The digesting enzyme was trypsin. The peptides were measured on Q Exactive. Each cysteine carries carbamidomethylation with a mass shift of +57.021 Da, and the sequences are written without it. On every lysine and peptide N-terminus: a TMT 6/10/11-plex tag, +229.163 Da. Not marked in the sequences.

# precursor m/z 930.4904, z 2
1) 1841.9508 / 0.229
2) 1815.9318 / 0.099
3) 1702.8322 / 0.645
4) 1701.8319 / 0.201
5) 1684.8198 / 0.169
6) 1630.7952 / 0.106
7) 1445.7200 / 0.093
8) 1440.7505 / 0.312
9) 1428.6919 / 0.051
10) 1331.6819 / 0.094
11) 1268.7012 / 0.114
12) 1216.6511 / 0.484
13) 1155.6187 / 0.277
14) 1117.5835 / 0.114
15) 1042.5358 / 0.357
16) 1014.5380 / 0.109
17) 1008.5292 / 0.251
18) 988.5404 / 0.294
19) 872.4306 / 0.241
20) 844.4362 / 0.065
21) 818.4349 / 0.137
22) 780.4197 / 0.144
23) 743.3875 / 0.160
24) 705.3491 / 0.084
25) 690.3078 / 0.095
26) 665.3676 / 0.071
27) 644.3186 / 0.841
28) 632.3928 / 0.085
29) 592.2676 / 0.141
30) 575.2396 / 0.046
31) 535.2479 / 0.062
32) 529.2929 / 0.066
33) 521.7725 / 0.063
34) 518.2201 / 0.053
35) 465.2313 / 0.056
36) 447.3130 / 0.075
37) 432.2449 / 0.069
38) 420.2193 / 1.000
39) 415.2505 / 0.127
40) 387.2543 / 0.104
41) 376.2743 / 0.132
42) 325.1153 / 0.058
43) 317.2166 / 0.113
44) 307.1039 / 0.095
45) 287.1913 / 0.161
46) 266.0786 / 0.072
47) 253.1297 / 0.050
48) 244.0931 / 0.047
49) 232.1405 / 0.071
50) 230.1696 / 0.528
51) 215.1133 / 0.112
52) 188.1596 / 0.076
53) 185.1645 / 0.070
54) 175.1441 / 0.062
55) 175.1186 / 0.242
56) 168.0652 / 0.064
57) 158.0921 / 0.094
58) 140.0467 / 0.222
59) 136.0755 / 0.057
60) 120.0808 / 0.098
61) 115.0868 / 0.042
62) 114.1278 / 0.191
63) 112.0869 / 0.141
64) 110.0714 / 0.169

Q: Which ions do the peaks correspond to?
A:
175.1186 y1 +R
232.1405 y2 +G
420.2193 y4 +ST
535.2479 y5 +D
592.2676 y6 +G
705.3491 y7 +L
818.4349 y8 +L
988.5404 y10 +GL
1117.5835 y11 +E
1216.6511 y12 +V
1331.6819 y13 +D
1445.7200 y14 +N
287.1913 b1 +G
415.2505 b2 +Q
529.2929 b3 +N
644.3186 b4 +D
743.3875 b5 +V
872.4306 b6 +E
1042.5358 b8 +GL
1155.6187 b9 +L
1268.7012 b10 +L
1440.7505 b12 +GD
158.0921 y1-NH3
215.1133 y2-NH3
518.2201 y5-NH3
575.2396 y6-NH3
1428.6919 y14-NH3
387.2543 a2
844.4362 a6
1014.5380 a8
112.0869 imm R-NH3
230.1696 whole tag

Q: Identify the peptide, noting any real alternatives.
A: {"GQNDVEGLLLGDSTGR": 0.99}

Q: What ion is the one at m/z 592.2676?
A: Ion y6 is the peak at m/z 592.2676: the last 6 residues (GDSTGR), charge 1+.

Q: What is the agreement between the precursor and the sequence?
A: theoretical_mz=930.4867; error=+4.0 ppm.

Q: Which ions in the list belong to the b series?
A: b1, b2, b3, b4, b5, b6, b8, b9, b10 and b12.

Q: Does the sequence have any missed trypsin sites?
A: The peptide contains none.